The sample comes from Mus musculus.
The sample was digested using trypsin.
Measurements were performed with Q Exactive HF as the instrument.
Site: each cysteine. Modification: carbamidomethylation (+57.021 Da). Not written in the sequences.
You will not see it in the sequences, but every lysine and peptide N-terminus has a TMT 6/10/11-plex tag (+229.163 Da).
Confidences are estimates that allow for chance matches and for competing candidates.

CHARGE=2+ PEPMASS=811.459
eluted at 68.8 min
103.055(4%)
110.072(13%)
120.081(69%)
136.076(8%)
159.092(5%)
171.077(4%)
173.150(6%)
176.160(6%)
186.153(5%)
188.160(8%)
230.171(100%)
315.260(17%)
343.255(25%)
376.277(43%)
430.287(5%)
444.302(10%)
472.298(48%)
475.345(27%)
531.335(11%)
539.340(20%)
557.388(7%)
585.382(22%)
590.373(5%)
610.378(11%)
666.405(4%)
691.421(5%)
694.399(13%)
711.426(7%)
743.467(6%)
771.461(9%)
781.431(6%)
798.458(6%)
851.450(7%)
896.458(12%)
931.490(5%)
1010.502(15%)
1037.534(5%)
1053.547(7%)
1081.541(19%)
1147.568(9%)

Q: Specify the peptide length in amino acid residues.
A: A total of 9 residues.

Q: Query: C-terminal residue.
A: Lysine, symbol K.

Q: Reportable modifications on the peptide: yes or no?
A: No, none.

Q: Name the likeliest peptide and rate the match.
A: LELWCTDVK (high, 99%)

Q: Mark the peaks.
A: 376.277 y1, 475.345 y2, 590.373 y3, 691.421 y4, 851.450 y5, 1037.534 y6, 343.255 b1, 472.298 b2, 585.382 b3, 771.461 b4, 931.490 b5, 1147.568 b7, 315.260 a1, 444.302 a2, 557.388 a3, 743.467 a4, 159.092 imm W, 230.171 whole tag